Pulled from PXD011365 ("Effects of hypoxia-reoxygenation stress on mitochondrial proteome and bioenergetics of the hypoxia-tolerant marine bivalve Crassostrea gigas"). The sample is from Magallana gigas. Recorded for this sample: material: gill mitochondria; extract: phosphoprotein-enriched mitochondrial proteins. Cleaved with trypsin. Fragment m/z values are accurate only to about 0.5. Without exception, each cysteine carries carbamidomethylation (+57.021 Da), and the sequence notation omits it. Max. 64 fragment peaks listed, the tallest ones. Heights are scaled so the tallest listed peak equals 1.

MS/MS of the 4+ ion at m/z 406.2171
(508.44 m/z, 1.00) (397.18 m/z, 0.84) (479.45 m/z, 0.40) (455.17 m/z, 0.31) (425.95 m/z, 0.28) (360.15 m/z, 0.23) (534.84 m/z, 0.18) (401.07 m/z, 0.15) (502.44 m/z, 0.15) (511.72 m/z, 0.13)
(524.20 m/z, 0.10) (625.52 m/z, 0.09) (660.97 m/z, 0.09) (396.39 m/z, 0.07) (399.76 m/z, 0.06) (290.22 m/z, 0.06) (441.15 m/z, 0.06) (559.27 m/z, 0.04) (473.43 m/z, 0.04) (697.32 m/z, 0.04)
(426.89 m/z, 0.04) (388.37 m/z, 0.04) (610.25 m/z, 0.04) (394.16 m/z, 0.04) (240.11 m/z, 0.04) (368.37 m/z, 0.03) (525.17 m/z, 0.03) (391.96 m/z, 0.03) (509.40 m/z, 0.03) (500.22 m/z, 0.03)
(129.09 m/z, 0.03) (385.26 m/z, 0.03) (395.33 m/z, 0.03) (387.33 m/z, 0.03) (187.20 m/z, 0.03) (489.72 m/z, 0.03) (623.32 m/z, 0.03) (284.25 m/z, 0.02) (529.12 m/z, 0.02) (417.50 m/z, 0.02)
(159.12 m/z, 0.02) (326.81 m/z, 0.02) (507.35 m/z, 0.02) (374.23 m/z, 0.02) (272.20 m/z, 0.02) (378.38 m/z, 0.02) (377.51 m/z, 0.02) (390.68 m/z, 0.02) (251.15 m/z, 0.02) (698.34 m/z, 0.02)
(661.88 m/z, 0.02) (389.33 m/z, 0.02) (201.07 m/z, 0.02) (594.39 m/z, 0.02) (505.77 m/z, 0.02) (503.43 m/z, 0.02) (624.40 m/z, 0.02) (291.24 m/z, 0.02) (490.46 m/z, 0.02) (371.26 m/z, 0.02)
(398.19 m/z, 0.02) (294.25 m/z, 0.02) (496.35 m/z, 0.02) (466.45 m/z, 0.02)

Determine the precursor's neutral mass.
1620.839 Da, i.e. (m/z − 1.00728) × 4.

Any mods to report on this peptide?
No reportable modification.

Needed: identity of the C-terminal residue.
K, lysine.

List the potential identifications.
{"VSDASGKIEMTEVKK": 0.98}

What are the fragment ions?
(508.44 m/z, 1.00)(y14+++) (397.18 m/z, 0.84)(?) (479.45 m/z, 0.40)(y13+++) (455.17 m/z, 0.31)(?) (425.95 m/z, 0.28)(?) (360.15 m/z, 0.23)(?) (534.84 m/z, 0.18)(?) (401.07 m/z, 0.15)(?) (502.44 m/z, 0.15)(y14-H2O+++) (511.72 m/z, 0.13)(?)
(524.20 m/z, 0.10)(?) (625.52 m/z, 0.09)(y11++) (660.97 m/z, 0.09)(y12++) (396.39 m/z, 0.07)(?) (399.76 m/z, 0.06)(?) (290.22 m/z, 0.06)(?) (441.15 m/z, 0.06)(?) (559.27 m/z, 0.04)(?) (473.43 m/z, 0.04)(?) (697.32 m/z, 0.04)(?)
(426.89 m/z, 0.04)(?) (388.37 m/z, 0.04)(?) (610.25 m/z, 0.04)(?) (394.16 m/z, 0.04)(?) (240.11 m/z, 0.04)(?) (368.37 m/z, 0.03)(?) (525.17 m/z, 0.03)(?) (391.96 m/z, 0.03)(?) (509.40 m/z, 0.03)(?) (500.22 m/z, 0.03)(?)
(129.09 m/z, 0.03)(?) (385.26 m/z, 0.03)(?) (395.33 m/z, 0.03)(?) (387.33 m/z, 0.03)(?) (187.20 m/z, 0.03)(b2) (489.72 m/z, 0.03)(?) (623.32 m/z, 0.03)(?) (284.25 m/z, 0.02)(?) (529.12 m/z, 0.02)(?) (417.50 m/z, 0.02)(?)
(159.12 m/z, 0.02)(a2) (326.81 m/z, 0.02)(?) (507.35 m/z, 0.02)(?) (374.23 m/z, 0.02)(y3) (272.20 m/z, 0.02)(?) (378.38 m/z, 0.02)(?) (377.51 m/z, 0.02)(?) (390.68 m/z, 0.02)(?) (251.15 m/z, 0.02)(?) (698.34 m/z, 0.02)(?)
(661.88 m/z, 0.02)(?) (389.33 m/z, 0.02)(?) (201.07 m/z, 0.02)(?) (594.39 m/z, 0.02)(?) (505.77 m/z, 0.02)(?) (503.43 m/z, 0.02)(?) (624.40 m/z, 0.02)(?) (291.24 m/z, 0.02)(?) (490.46 m/z, 0.02)(?) (371.26 m/z, 0.02)(?)
(398.19 m/z, 0.02)(?) (294.25 m/z, 0.02)(?) (496.35 m/z, 0.02)(?) (466.45 m/z, 0.02)(?)

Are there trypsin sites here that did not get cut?
Yes, 2: after K7 and K14.